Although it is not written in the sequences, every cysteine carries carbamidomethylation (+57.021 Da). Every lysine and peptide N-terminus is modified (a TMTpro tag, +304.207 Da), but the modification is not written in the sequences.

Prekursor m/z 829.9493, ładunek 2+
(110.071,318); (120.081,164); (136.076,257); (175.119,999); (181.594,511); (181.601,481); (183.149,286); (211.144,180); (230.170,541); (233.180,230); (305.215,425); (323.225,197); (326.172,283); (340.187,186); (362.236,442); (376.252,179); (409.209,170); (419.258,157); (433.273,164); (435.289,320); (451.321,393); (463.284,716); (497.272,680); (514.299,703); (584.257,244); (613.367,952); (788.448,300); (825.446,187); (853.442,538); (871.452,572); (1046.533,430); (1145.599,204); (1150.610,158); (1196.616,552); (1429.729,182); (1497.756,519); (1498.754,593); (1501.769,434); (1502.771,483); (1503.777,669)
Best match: GTPLDT[Formyl]EVPLER (prob. 0.90)
Modified residues: formylation on T6; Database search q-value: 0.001; Measured neutral mass: 1657.884 Da
Peak identities: y1 +R 175.119, y4 +PLE 514.299, y5 +V 613.367, y7 +T[Formyl]E 871.452, y10 +PLD 1196.616, b1 +G 362.236, b2 +T 463.284, b5 +PLD 788.448, b7 +T[Formyl]E 1046.533, b8 +V 1145.599, y4-NH3 497.272, y7-H2O 853.442, a2 435.289, int PL-CO 183.149, int PL 211.144, int PLD 326.172, int PLE 340.187, int PLDT[Formyl]E 584.257, cleaved tag 305.215

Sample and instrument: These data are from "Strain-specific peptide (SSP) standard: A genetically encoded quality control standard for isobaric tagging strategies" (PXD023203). The specimen is from Mus musculus. Recorded for this sample: material: liver; mixed channels: liver from 8 mouse strains (129S1/SvImJ, A/J, C57BL/6J, CAST/EiJ, NOD/ShiLtJ, NZO/HlLtJ, PWK/PhJ, WSB/EiJ). The proteins had been digested by trypsin. Instrument used: Orbitrap Eclipse. Fragmentation used: HCD.